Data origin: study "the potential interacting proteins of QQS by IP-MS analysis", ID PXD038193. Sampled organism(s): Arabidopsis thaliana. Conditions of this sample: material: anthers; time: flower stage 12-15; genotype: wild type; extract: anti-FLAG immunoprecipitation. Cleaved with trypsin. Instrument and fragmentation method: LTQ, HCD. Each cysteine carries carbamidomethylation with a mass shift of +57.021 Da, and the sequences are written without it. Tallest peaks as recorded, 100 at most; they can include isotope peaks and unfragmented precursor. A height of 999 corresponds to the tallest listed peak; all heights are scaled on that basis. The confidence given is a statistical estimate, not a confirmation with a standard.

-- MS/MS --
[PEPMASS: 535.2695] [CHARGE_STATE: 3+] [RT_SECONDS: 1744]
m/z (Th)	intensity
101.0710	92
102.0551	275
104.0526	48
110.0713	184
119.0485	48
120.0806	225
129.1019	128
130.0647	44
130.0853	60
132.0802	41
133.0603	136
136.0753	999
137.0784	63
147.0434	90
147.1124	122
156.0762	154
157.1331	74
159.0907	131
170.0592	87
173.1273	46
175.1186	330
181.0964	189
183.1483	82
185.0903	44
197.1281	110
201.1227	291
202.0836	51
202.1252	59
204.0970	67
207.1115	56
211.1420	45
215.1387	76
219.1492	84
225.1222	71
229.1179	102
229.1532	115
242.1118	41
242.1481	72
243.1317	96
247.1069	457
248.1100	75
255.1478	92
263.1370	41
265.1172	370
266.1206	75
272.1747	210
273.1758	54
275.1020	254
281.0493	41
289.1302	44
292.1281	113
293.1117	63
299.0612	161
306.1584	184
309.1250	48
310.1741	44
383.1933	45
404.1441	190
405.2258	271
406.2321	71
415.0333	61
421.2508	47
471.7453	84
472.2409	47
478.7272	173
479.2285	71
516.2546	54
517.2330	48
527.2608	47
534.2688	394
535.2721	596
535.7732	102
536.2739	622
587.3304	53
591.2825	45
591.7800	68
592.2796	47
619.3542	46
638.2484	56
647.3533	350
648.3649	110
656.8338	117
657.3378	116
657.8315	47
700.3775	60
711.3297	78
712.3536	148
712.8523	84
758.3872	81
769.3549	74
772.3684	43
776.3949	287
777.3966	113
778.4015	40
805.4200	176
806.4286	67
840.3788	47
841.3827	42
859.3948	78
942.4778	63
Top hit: YQLQEHGESIMLR (prob. 95%)
Bond coverage: 5 of 12 | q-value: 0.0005 | Residues the ladder does not order: Y1-Q2, L3-E5, G7-E8, S9-L12
Ions assigned: 101.0710 [immonium Q], 102.0551 [immonium E], 104.0526 [immonium M], 110.0713 [immonium H], 136.0753 [immonium Y], 137.0784 [immonium Y M+1], 175.1186 [y(1)], 275.1020 [b(2)-17], 292.1281 [b(2)], 471.7453 [y(8)(2+)], 527.2608 [y(9)-18(2+)], 591.2825 [y(10)-18(2+)], 591.7800 [y(10)-17(2+)], 592.2796 [y(10)-17(2+) M+1], 619.3542 [y(5)], 656.8338 [y(11)(2+)], 657.3378 [y(11)(2+) M+1], 712.3536 [y(12)-17(2+)], 712.8523 [y(12)-17(2+) M+1], 805.4200 [y(7)], 806.4286 [y(7) M+1], 942.4778 [y(8)]